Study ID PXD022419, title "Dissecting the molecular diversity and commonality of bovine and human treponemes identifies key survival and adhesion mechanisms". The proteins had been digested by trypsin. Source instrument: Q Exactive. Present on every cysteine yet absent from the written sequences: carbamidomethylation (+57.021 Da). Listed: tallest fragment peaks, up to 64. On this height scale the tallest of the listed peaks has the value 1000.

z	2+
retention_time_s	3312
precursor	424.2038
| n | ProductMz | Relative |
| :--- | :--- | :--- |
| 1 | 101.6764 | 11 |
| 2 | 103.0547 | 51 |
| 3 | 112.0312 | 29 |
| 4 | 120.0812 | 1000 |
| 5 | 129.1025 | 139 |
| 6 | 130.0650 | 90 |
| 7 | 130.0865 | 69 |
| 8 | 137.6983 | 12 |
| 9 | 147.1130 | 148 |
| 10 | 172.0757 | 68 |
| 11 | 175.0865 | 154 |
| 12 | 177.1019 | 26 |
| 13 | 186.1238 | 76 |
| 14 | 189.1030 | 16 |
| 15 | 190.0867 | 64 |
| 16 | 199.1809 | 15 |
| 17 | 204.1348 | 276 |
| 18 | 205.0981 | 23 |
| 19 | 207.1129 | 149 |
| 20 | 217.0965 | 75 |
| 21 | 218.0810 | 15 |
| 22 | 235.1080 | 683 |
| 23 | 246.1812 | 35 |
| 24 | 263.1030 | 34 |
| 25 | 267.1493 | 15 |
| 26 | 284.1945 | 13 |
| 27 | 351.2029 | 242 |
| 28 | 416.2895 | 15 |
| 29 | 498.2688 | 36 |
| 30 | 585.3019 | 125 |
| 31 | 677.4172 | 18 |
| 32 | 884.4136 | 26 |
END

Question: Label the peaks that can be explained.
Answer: 147.1130 is y1 +K, 204.1348 is y2 +G, 351.2029 is y3 +F, 498.2688 is y4 +F, 585.3019 is y5 +S, 263.1030 is b2 +DF, 129.1025 is y1-H2O, 130.0865 is y1-NH3, 186.1238 is y2-H2O, 235.1080 is a2, 177.1019 is int. FG-CO, 205.0981 is int. FG, 120.0812 is imm F

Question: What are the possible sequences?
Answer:
1. DFSFFGK (0.99)

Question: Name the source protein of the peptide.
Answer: Metal dependent phosphohydrolase (TPE_0328, S6A7X1, Treponema pedis), residues 11 to 17.

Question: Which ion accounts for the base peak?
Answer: m/z: 120.0812 | Ion: imm F | Description: the immonium ion of phenylalanine

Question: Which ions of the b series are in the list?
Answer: b2.

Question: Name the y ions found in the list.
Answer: y1, y2, y3, y4 and y5.